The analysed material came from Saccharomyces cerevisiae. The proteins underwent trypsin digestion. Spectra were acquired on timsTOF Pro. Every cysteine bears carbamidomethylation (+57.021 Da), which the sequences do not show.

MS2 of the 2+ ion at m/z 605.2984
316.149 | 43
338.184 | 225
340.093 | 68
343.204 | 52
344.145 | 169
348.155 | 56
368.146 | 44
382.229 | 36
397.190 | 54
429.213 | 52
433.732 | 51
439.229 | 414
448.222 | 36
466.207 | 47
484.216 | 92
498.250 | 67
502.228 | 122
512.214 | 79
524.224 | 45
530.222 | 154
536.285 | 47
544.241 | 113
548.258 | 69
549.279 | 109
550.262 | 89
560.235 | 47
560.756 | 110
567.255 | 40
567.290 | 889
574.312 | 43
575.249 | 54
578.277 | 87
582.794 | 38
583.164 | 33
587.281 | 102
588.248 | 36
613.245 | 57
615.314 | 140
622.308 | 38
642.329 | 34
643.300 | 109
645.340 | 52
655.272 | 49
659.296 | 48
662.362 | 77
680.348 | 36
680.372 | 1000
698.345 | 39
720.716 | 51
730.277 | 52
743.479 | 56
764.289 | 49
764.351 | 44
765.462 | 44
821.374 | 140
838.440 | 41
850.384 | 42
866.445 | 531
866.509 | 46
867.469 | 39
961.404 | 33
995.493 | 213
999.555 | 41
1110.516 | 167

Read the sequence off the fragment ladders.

The precursor appears at m/z 605.2984 with charge 2+; its neutral mass is 1208.582 Da.

y-ion ladder, read starting at the C-terminus, from H2O plus a proton (19.018):
y2 338.184: +319.166 = a gap, perhaps R + Y
y3 439.229: +101.045 = T
y4 567.290: +128.061 = Q
y5 680.372: +113.082 = L/I
y6 866.445: +186.073 = W
y7 995.493: +129.048 = E
y8 1110.516: +115.023 = D
Last y -> MH+ (whole peptide): 99.07 = V

The b ladder begins at 1.007 (a proton) and is read from the N-terminus:
b(n) 344.145: +343.138 = an unread stretch
b(n) 530.222: +186.077 = W
b(n) 643.300: +113.078 = L/I

Putting the steps together: VDEWLQT{319.166}. This is not a full sequence. Any L could be I.

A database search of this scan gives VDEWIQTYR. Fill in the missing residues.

319.166: YR, 319.164 by calculation
The whole peptide comes to 1208.583 Da, against 1208.582 measured.

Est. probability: 99%
Annotated peaks: y5 (680.372), y4 (567.290), y6 (866.445), y3 (439.229), y2 (338.184), y7 (995.493), b3 (344.145), y8 (1110.516), b4 (530.222), a5 (615.314), a4 (502.228), internal DEWI (544.241), b5 (643.300), y4-18 (549.279), y4-17 (550.262), b4-18 (512.214), y5-18 (662.362), y7^2+ (498.250), internal EWI (429.213), y6^2+ (433.732), a3 (316.149)